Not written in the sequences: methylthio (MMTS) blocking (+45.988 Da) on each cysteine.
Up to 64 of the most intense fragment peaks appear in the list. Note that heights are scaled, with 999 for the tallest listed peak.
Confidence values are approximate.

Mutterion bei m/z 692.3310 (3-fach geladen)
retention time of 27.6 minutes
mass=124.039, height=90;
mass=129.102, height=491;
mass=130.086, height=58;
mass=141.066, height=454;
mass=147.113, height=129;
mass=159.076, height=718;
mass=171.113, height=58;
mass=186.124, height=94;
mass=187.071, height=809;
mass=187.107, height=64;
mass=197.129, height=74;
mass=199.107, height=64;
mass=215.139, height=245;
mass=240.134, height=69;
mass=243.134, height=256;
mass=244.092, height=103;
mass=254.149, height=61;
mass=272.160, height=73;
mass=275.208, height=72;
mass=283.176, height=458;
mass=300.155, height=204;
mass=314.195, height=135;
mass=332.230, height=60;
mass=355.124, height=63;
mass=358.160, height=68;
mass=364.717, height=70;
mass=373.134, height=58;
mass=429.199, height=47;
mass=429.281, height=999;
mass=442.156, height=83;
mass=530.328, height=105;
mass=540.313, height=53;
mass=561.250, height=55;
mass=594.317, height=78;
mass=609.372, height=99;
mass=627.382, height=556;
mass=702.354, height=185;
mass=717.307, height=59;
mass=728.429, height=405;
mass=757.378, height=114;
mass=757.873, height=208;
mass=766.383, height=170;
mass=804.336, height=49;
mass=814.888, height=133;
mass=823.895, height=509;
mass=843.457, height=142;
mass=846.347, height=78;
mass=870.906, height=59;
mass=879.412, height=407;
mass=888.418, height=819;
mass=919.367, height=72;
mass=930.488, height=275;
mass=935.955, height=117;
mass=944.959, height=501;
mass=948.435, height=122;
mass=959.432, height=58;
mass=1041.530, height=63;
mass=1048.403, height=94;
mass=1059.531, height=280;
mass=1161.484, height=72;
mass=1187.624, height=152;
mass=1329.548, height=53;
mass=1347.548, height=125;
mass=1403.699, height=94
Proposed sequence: GEIEDQSEKESDTPTPGKK [99%]
Elemental formula: C85H139N23O37
Calculated mass: 2073.9702 Da
Intensity explained: 86%
Backbone bonds with an ion: 16 of 18
From protein: 3'-phosphate/5'-hydroxy nucleic acid ligase (AXG93_93s1330, A0A176WT43)
Location: 765-783
Organism: Marchantia polymorpha
Order taken from the database: G1-E2, S7-E8
Ions assigned:
mass=124.039, height=90 none;
mass=129.102, height=491 y1-H2O;
mass=130.086, height=58 y1-NH3;
mass=141.066, height=454 none;
mass=147.113, height=129 y1;
mass=159.076, height=718 a2;
mass=171.113, height=58 TP-CO internal;
mass=186.124, height=94 GK internal;
mass=187.071, height=809 b2;
mass=187.107, height=64 none;
mass=197.129, height=74 none;
mass=199.107, height=64 TP internal;
mass=215.139, height=245 EI-CO internal;
mass=240.134, height=69 none;
mass=243.134, height=256 EI internal;
mass=244.092, height=103 DQ internal;
mass=254.149, height=61 none;
mass=272.160, height=73 a3;
mass=275.208, height=72 y2;
mass=283.176, height=458 PGK internal;
mass=300.155, height=204 b3;
mass=314.195, height=135 y6++;
mass=332.230, height=60 y3;
mass=355.124, height=63 EDQ-H2O internal;
mass=358.160, height=68 IED internal;
mass=364.717, height=70 y7++;
mass=373.134, height=58 EDQ internal;
mass=429.199, height=47 b4;
mass=429.281, height=999 y4;
mass=442.156, height=83 none;
mass=530.328, height=105 y5;
mass=540.313, height=53 none;
mass=561.250, height=55 none;
mass=594.317, height=78 y11++;
mass=609.372, height=99 y6-H2O;
mass=627.382, height=556 y6;
mass=702.354, height=185 y13++;
mass=717.307, height=59 none;
mass=728.429, height=405 y7;
mass=757.378, height=114 y14-H2O++;
mass=757.873, height=208 y14-NH3++;
mass=766.383, height=170 y14++;
mass=804.336, height=49 none;
mass=814.888, height=133 y15-H2O++;
mass=823.895, height=509 y15++;
mass=843.457, height=142 y8;
mass=846.347, height=78 none;
mass=870.906, height=59 none;
mass=879.412, height=407 y16-H2O++;
mass=888.418, height=819 y16++;
mass=919.367, height=72 none;
mass=930.488, height=275 y9;
mass=935.955, height=117 y17-H2O++;
mass=944.959, height=501 y17++;
mass=948.435, height=122 none;
mass=959.432, height=58 none;
mass=1041.530, height=63 none;
mass=1048.403, height=94 none;
mass=1059.531, height=280 y10;
mass=1161.484, height=72 none;
mass=1187.624, height=152 y11;
mass=1329.548, height=53 b12-H2O;
mass=1347.548, height=125 b12;
mass=1403.699, height=94 y13

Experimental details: Origin (species): Marchantia polymorpha. The sample was digested using trypsin. MS instrument: Orbitrap Exploris 480 | fragmentation: HCD.